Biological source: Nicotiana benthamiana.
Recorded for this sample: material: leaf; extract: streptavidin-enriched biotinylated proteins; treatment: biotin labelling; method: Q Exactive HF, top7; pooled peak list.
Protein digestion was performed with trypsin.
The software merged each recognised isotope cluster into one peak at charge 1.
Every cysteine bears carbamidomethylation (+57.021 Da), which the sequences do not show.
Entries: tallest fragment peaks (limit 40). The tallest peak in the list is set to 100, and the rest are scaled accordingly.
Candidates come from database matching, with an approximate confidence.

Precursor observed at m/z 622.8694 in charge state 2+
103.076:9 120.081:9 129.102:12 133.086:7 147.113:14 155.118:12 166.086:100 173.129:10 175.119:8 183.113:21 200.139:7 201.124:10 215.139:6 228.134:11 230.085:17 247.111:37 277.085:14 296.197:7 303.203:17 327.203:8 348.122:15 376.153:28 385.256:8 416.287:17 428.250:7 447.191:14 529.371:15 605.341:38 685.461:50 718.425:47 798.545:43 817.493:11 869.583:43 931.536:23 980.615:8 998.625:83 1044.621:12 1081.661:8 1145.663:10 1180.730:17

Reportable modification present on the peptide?
Yes, the peptide is modified: oxidation on M2 and deamidation on Q3.

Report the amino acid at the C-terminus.
Lysine, K.

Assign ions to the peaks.
* 147.113 = y1 +K
* 303.203 = y3 +GV
* 416.287 = y4 +L
* 529.371 = y5 +L
* 685.461 = y7 +GV
* 798.545 = y8 +L
* 869.583 = y9 +A
* 998.625 = y10 +Q(+0.98)
* 1145.663 = y11 +M(+15.99)
* 247.111 = b2 +VM(+15.99)
* 376.153 = b3 +Q(+0.98)
* 447.191 = b4 +A
* 129.102 = y1-H2O
* 1081.661 = y11-CH4SO
* 183.113 = b2-CH4SO
* 277.085 = internal M(+15.99)Q(+0.98)
* 348.122 = internal M(+15.99)Q(+0.98)A

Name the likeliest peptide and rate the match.
VM(+15.99)Q(+0.98)ALGVLLGVK
Match confidence: 0.99

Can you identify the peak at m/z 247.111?
m/z 247.111 is b2: the first 2 residues (VM), charge 1+.